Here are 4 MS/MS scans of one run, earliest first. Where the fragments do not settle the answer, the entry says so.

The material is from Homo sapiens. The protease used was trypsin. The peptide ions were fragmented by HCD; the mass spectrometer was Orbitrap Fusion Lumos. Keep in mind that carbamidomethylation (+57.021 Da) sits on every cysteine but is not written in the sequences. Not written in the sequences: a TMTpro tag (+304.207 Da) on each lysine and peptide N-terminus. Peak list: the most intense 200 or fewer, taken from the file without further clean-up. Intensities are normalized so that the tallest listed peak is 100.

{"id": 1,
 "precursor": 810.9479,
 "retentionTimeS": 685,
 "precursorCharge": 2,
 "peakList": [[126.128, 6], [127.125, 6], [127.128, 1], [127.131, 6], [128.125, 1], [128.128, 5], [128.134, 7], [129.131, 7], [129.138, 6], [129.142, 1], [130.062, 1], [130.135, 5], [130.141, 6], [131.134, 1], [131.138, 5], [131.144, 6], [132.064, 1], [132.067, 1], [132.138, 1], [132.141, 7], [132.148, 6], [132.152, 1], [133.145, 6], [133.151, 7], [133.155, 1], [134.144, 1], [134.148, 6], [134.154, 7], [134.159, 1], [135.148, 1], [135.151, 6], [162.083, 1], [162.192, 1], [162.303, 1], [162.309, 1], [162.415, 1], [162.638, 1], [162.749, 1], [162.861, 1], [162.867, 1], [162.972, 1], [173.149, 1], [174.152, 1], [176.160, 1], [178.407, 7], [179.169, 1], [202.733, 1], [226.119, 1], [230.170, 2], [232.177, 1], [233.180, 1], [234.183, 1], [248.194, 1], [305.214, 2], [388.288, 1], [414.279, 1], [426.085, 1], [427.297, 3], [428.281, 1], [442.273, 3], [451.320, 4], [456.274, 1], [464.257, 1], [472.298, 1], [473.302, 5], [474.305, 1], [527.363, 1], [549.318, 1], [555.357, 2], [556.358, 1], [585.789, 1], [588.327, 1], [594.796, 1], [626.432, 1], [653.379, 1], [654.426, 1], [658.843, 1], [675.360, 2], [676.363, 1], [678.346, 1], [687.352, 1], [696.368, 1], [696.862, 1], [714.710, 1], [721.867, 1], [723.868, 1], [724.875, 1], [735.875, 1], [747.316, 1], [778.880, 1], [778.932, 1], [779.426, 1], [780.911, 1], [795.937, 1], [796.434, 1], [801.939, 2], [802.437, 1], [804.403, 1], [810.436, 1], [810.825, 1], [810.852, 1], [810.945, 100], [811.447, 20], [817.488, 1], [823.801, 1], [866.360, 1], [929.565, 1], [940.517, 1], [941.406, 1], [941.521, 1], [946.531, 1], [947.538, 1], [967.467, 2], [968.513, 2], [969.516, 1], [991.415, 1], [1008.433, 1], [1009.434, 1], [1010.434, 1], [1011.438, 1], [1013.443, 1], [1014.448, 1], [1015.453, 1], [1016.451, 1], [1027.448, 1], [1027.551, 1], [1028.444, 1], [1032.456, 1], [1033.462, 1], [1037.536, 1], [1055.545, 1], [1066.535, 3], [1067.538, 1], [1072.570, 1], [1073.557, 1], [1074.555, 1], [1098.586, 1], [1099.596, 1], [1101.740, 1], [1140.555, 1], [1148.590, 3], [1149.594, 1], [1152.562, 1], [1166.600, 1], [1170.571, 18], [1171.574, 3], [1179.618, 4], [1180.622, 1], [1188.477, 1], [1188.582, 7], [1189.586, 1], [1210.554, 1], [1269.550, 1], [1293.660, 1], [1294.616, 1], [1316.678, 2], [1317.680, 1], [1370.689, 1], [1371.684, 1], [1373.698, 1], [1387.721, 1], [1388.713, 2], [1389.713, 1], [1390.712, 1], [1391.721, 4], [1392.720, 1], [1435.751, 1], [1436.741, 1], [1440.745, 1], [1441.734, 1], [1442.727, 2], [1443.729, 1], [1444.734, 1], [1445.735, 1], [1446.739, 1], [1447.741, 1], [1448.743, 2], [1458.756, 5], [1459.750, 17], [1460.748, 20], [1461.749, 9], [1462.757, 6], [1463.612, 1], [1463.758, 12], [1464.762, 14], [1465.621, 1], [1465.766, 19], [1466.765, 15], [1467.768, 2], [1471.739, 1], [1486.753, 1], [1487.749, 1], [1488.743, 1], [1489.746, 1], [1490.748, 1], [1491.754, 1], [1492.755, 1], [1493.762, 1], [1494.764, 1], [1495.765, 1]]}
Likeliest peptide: HLVYESDK with a sodium ion in place of a proton (+21.982 Da); the site is not settled (strong, 90%)
Peak annotations: 810.945 = parent++; 811.447 = parent++ iso1; 1170.571 = b7+; 133.151 = tag reporter; 128.134 = tag reporter; 129.131 = tag reporter; 134.154 = tag reporter; 132.141 = tag reporter; 134.148 = tag reporter; 126.128 = tag reporter; 129.138 = tag reporter; 127.131 = tag reporter; 130.141 = tag reporter; 135.151 = tag reporter; 132.148 = tag reporter; 133.145 = tag reporter; 131.144 = tag reporter; 127.125 = tag reporter; 130.135 = tag reporter; 128.128 = tag reporter; 131.138 = tag reporter; 451.320 = y1+; 1179.618 = y7+; 1171.574 = b7+ iso1; 442.273 = b1+; 1066.535 = y6+; 555.357 = b2+; 967.467 = y5+; 801.939 = parent-H2O++; 305.214 = tag ion; 675.360 = y3+; 654.426 = b3+; 414.279 = a1+; 946.531 = b5+; 817.488 = b4+; 804.403 = y4+; 802.437 = parent-H2O++ iso1; 527.363 = a2+; 1180.622 = y7+ iso1; 1067.538 = y6+ iso1; 1152.562 = b7-H2O+; 134.159 = tag reporter; 132.138 = tag reporter; 129.142 = tag reporter; 132.152 = tag reporter; 133.155 = tag reporter; 626.432 = a3+; 128.125 = tag reporter; 585.789 = b7++; 134.144 = tag reporter; 127.128 = tag reporter; 131.134 = tag reporter; 588.327 = y2+; 135.148 = tag reporter; 676.363 = y3+ iso1; 947.538 = b5+ iso1; 556.358 = b2+ iso1

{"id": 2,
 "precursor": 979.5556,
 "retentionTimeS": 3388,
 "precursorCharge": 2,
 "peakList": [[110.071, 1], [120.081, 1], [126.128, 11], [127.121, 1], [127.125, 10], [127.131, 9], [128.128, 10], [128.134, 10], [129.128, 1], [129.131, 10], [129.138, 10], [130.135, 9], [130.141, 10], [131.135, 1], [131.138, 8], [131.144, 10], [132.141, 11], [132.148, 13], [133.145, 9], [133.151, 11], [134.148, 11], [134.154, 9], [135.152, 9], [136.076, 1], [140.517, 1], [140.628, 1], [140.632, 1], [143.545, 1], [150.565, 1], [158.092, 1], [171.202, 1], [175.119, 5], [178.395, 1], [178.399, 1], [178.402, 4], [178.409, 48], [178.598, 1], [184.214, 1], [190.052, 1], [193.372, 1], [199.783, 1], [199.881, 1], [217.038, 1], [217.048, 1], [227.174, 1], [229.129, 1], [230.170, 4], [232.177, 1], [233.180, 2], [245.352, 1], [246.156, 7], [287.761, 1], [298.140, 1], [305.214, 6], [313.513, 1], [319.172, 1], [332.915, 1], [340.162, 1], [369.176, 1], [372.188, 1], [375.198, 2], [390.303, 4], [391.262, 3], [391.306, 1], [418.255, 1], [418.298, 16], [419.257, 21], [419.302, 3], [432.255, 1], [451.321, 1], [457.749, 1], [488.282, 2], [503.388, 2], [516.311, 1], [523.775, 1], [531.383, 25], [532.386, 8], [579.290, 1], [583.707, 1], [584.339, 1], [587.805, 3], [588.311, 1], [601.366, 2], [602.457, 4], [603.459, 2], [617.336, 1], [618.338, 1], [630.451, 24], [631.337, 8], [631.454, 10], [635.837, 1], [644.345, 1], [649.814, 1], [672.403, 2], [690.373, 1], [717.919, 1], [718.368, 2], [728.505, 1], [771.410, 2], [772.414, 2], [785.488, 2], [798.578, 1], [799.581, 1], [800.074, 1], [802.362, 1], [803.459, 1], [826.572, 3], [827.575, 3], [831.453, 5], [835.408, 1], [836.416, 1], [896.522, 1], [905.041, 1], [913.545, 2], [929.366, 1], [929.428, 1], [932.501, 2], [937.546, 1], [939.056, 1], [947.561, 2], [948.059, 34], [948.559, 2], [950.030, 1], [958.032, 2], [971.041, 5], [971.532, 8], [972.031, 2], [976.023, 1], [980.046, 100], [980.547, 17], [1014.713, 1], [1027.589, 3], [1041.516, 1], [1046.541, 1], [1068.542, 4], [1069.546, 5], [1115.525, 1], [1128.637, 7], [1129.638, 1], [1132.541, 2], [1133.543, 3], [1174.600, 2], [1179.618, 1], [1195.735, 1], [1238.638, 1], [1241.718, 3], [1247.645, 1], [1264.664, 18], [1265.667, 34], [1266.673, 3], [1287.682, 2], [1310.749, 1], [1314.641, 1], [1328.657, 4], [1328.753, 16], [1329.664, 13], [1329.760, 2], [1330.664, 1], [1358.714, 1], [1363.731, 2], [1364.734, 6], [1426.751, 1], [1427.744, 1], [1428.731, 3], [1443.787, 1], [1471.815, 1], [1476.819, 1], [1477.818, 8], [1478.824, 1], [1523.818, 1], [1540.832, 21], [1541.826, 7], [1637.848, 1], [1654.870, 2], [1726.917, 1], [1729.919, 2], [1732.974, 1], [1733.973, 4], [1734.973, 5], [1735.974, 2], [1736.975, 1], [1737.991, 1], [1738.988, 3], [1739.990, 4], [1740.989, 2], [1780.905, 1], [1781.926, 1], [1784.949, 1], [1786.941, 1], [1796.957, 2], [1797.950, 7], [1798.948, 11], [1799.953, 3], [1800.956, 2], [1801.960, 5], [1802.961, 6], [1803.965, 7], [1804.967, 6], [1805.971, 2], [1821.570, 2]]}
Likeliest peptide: LLVPVPAEAM(ox)GQLGSR (weak, 60%); anything else (weak, 40%)
Peak annotations: 531.383 = b2+; 630.451 = b3+; 1264.664 = y13-CH4SO+; 418.298 = b1+; 132.148 = tag reporter; 132.141 = tag reporter; 133.151 = tag reporter; 134.148 = tag reporter; 126.128 = tag reporter; 128.134 = tag reporter; 130.141 = tag reporter; 128.128 = tag reporter; 129.131 = tag reporter; 631.454 = b3+ iso1; 129.138 = tag reporter; 131.144 = tag reporter; 127.125 = tag reporter; 134.154 = tag reporter; 135.152 = tag reporter; 133.145 = tag reporter; 127.131 = tag reporter; 130.135 = tag reporter; 131.138 = tag reporter; 532.386 = b2+ iso1; 305.214 = tag ion; 175.119 = y1+; 971.041 = parent-NH3++; 1069.546 = y11-CH4SO+ iso1; 390.303 = a1+; 1068.542 = y11-CH4SO+; 1328.657 = y13+; 602.457 = a3+; 419.302 = b1+ iso1; 826.572 = b5+; 827.575 = b5+ iso1; 1133.543 = y11+ iso1; 1132.541 = y11+; 1363.731 = y14-CH4SO+; 771.410 = y8-CH4SO+; 503.388 = a2+; 947.561 = parent-CH4SO++; 772.414 = y8-CH4SO+ iso1; 603.459 = a3+ iso1; 798.578 = a5+; 1476.819 = y15-CH4SO+; 391.306 = a1+ iso1; 432.255 = y4+; 158.092 = y1-NH3+; 799.581 = a5+ iso1; 617.336 = y6+; 131.135 = tag reporter; 129.128 = tag reporter; 369.176 = internal PAEA; 319.172 = y3+; 835.408 = y8+; 1115.525 = y11-NH3+; 298.140 = internal PAE; 836.416 = y8+ iso1; 618.338 = y6+ iso1; 127.121 = tag reporter

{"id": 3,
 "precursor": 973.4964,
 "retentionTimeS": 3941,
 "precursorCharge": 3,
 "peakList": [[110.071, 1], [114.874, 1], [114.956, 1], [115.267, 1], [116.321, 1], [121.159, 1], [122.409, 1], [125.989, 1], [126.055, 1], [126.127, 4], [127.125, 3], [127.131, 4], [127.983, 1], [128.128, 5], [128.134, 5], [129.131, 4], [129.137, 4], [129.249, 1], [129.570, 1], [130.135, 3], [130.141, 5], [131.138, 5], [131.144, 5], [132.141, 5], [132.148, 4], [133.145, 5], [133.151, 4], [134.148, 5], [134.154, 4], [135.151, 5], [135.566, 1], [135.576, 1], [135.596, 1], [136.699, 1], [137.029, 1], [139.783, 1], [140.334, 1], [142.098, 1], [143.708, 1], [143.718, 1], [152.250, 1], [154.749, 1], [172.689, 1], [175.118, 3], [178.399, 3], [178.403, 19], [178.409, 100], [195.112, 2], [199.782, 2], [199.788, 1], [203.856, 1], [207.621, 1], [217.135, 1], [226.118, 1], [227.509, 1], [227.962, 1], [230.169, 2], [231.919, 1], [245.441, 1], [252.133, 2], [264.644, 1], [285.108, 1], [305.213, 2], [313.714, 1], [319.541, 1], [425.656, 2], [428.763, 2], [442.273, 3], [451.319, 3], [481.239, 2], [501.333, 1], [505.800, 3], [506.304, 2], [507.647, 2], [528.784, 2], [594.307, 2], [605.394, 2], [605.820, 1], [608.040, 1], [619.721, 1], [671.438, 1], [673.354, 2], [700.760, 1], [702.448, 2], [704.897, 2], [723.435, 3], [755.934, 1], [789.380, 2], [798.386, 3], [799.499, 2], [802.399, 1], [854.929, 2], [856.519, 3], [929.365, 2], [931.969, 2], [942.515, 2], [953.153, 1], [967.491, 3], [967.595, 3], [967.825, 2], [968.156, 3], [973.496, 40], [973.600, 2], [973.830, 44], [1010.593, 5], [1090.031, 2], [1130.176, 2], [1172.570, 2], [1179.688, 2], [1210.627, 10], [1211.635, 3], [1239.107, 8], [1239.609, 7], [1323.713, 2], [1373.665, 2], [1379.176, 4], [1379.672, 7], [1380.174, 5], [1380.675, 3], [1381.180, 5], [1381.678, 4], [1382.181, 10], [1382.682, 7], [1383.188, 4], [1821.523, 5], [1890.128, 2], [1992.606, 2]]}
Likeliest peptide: HGLEVSEMAVSELPGNPNAVWTVR + a sodium ion in place of a proton (+21.982 Da) (site open) (weak, 40%); anything else (weak, 60%)
Peak annotations: 973.830 = parent+++ iso1; 973.496 = parent+++; 1210.627 = y11+; 1239.107 = y23++; 1239.609 = y23++ iso1; 131.144 = tag reporter; 132.141 = tag reporter; 128.128 = tag reporter; 133.145 = tag reporter; 134.148 = tag reporter; 128.134 = tag reporter; 135.151 = tag reporter; 131.138 = tag reporter; 130.141 = tag reporter; 134.154 = tag reporter; 129.131 = tag reporter; 132.148 = tag reporter; 133.151 = tag reporter; 129.137 = tag reporter; 126.127 = tag reporter; 127.131 = tag reporter; 175.118 = y1+; 967.491 = parent-H2O+++; 130.135 = tag reporter; 798.386 = b12++; 442.273 = b1+; 127.125 = tag reporter; 968.156 = parent-H2O+++ iso2; 1211.635 = y11+ iso1; 1323.713 = y12+; 942.515 = y8+; 854.929 = b13++; 528.784 = b7++; 967.825 = parent-H2O+++ iso1; 594.307 = b8++; 305.213 = tag ion; 931.969 = b15++; 789.380 = b12-H2O++; 605.820 = y11++; 110.071 = Imm-H

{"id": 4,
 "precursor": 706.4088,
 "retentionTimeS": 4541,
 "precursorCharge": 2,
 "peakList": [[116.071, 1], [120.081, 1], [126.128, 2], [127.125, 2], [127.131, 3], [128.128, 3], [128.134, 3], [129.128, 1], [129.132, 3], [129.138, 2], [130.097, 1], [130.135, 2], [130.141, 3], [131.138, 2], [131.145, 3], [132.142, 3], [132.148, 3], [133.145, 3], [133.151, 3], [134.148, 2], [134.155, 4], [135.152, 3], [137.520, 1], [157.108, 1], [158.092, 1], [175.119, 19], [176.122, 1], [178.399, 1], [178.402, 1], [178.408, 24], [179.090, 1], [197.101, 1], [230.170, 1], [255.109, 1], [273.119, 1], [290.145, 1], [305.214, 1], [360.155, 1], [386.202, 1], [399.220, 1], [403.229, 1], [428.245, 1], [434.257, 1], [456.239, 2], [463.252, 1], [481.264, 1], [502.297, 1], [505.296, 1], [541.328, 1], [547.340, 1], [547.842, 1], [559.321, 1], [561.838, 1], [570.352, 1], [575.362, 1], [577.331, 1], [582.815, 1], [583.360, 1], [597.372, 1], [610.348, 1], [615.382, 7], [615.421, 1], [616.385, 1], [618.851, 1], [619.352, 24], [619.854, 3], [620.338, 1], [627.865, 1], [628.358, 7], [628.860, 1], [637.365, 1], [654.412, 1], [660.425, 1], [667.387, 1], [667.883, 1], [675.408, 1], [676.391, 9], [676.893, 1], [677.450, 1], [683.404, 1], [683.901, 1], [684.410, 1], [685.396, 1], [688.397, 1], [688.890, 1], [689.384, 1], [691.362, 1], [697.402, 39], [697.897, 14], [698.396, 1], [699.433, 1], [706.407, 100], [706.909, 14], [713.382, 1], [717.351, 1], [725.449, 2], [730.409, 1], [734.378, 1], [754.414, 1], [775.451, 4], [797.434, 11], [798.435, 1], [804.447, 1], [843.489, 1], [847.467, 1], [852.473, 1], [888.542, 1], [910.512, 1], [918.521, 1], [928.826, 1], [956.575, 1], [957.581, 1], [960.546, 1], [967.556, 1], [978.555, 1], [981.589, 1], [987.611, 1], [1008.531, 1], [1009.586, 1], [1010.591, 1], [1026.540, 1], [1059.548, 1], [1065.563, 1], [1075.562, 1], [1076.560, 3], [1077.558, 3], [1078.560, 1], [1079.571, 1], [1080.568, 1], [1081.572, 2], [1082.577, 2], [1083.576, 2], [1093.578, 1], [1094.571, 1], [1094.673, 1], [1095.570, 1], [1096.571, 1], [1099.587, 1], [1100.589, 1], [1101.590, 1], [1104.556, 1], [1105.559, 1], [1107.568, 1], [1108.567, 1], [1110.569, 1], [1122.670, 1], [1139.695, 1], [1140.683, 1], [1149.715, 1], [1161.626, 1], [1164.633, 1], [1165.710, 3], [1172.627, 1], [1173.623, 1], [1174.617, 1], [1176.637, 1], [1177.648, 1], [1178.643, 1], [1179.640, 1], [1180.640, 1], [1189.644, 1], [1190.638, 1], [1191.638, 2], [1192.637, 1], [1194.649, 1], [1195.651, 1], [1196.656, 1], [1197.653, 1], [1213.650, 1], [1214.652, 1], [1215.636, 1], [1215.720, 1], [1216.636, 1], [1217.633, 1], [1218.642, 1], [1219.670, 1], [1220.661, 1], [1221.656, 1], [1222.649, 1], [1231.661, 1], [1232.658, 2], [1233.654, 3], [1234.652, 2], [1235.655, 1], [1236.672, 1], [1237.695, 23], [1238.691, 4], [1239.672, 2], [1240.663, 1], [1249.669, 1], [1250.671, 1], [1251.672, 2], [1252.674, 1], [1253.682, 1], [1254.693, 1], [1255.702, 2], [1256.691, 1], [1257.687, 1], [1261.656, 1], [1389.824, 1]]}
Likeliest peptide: EIIDLVLDR plus a sodium ion in place of a proton (+21.982 Da), site not determined (strong, 90%)
Peak annotations: 706.407 = parent++; 697.402 = parent-H2O++; 1237.695 = b8+; 175.119 = y1+; 706.909 = parent++ iso1; 797.434 = b4+; 615.382 = y5+; 134.155 = tag reporter; 1238.691 = b8+ iso1; 131.145 = tag reporter; 133.151 = tag reporter; 132.142 = tag reporter; 132.148 = tag reporter; 135.152 = tag reporter; 129.132 = tag reporter; 133.145 = tag reporter; 130.141 = tag reporter; 128.134 = tag reporter; 128.128 = tag reporter; 127.131 = tag reporter; 134.148 = tag reporter; 129.138 = tag reporter; 126.128 = tag reporter; 127.125 = tag reporter; 131.138 = tag reporter; 130.135 = tag reporter; 434.257 = b1+; 463.252 = internal ID(na)LV; 1094.673 = a7+; 597.372 = y5-H2O+; 1009.586 = b6+; 547.340 = b2+; 798.435 = b4+ iso1; 616.385 = y5+ iso1; 158.092 = y1-NH3+; 981.589 = a6+; 273.119 = y2-NH3+; 660.425 = b3+; 290.145 = y2+; 305.214 = tag ion; 960.546 = y8-H2O+; 157.108 = y1-H2O+; 978.555 = y8+; 502.297 = y4+; 176.122 = y1+ iso1; 1122.670 = b7+; 403.229 = y3+; 847.467 = y7-H2O+; 734.378 = y6-H2O+; 1010.591 = b6+ iso1; 910.512 = b5+; 129.128 = tag reporter; 386.202 = y3-NH3+